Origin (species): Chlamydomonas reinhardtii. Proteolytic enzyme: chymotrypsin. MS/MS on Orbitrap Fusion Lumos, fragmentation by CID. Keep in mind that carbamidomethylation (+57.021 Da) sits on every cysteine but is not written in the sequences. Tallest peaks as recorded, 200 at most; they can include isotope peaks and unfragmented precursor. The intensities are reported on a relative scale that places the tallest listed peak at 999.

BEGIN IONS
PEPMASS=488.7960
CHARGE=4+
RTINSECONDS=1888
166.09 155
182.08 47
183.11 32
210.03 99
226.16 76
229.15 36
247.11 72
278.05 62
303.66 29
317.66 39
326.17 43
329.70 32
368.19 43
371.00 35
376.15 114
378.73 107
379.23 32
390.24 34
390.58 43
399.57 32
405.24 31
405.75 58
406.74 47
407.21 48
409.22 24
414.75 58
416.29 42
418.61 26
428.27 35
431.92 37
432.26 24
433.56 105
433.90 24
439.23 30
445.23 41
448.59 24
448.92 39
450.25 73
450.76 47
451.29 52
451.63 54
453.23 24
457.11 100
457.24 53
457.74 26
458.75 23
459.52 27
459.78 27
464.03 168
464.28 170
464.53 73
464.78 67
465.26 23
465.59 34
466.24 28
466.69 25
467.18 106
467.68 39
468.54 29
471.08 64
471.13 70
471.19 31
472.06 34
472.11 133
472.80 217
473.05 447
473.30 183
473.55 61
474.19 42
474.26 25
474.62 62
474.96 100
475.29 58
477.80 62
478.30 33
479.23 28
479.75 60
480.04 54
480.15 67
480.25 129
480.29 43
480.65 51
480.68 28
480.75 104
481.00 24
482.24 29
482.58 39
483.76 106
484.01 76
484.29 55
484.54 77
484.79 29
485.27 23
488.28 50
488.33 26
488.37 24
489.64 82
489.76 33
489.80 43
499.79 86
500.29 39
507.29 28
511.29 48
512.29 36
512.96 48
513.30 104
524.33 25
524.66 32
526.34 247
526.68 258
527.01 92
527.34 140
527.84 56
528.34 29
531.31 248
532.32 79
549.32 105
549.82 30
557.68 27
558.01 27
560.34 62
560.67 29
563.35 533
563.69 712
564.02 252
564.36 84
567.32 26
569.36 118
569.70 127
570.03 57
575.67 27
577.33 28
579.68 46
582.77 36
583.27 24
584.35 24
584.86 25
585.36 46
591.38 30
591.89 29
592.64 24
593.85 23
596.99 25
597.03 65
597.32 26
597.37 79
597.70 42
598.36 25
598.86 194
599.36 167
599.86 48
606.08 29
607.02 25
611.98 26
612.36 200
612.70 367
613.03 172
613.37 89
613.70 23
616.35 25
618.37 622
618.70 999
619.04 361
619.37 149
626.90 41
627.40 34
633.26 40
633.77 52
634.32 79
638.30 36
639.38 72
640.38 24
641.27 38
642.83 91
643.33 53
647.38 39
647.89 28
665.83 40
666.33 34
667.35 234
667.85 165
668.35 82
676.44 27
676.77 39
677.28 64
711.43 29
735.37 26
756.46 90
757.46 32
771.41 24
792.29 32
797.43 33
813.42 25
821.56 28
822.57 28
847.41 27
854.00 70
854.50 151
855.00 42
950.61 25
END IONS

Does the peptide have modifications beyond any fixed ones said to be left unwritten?
Reportable modification: yes; oxidation on M2.

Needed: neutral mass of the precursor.
M = (m/z − 1.00728) × 4 = 1951.155 Da.

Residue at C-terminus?
V = valine.

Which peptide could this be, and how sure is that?
VM(ox)EPKVAKVVVPKDAVKV (0.99)

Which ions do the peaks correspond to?
183.11 [b2-CH4SO+], 229.15 [y2-NH3+], 247.11 [b2+], 376.15 [b3+], 378.73 [y7++], 379.23 [y7++ isotope], 399.57 [b11+++], 416.29 [y4+], 428.27 [y8++], 431.92 [b12+++], 432.26 [b12+++ isotope], 450.25 [b8++], 450.76 [b8++ isotope], 451.29 [y13+++], 451.63 [y13+++ isotope], 464.03 [y17++++], 464.28 [y17++++ isotope], 464.53 [y17++++ 2nd isotope], 464.78 [y17++++ 3rd isotope], 472.80 [parent-CH4SO++++], 473.05 [parent-CH4SO++++ isotope], 473.30 [parent-CH4SO++++ 2nd isotope], 473.55 [parent-CH4SO++++ 3rd isotope], 474.62 [b13+++], 474.96 [b13+++ isotope], 475.29 [b13+++ 2nd isotope], 477.80 [y9++], 478.30 [y9++ isotope], 484.29 [parent-H2O++++], 484.54 [parent-NH3++++], 484.79 [parent-NH3++++ isotope], 499.79 [b9++], 500.29 [b9++ isotope], 511.29 [internal-PKDAV], 512.96 [b14+++], 513.30 [y5-H2O+], 526.34 [y15+++], 526.68 [y15+++ isotope], 527.01 [y15+++ 2nd isotope], 527.34 [y10++], 527.84 [y10++ isotope], 528.34 [y10++ 2nd isotope], 531.31 [y5+], 532.32 [y5+ isotope], 549.32 [b10++], 549.82 [b10++ isotope], 569.36 [y16+++], 569.70 [y16+++ isotope], 570.03 [y16+++ 2nd isotope], 591.38 [y11++], 591.89 [y11++ isotope], 598.86 [b11++], 599.36 [b11++ isotope], 599.86 [b11++ 2nd isotope], 612.36 [b17+++], 612.70 [b17+++ isotope], 613.03 [b17+++ 2nd isotope], 613.37 [b17+++ 3rd isotope], 618.37 [y17+++], 618.70 [y17+++ isotope], 619.04 [y17+++ 2nd isotope], 619.37 [y17+++ 3rd isotope], 626.90 [y12++], 627.40 [y12++ isotope], 639.38 [internal-PKDAVK], 640.38 [internal-PKDAVK isotope], 647.38 [b12++], 647.89 [b12++ isotope], 676.44 [y13++], 711.43 [b13++], 756.46 [y7+], 757.46 [y7+ isotope], 771.41 [b7+], 854.00 [b16++]